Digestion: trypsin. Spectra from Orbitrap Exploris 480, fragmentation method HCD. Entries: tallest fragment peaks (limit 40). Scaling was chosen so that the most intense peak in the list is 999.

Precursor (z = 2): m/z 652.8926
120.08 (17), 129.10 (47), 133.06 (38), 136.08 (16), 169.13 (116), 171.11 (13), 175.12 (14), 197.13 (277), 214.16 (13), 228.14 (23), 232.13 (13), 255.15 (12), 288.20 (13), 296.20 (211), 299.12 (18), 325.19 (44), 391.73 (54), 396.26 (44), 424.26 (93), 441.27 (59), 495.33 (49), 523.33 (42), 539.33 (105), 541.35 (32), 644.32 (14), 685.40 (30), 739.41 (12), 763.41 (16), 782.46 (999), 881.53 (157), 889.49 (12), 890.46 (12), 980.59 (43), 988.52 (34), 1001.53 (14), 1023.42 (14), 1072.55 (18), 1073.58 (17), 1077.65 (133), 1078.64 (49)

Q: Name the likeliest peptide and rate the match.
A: AGVPVVPGSPGVLR (secure, 99%)

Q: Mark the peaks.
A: internal VP-CO at 169.13, y1 at 175.12, internal VP at 197.13, b3 at 228.14, internal VPV at 296.20, b4 at 325.19, y8^2 at 391.73, a5 at 396.26, b5 at 424.26, y9^2 at 441.27, a6 at 495.33, b6 at 523.33, y11^2 at 539.33, y5 at 541.35, y7 at 685.40, y8 at 782.46, y9 at 881.53, y10 at 980.59, y11 at 1077.65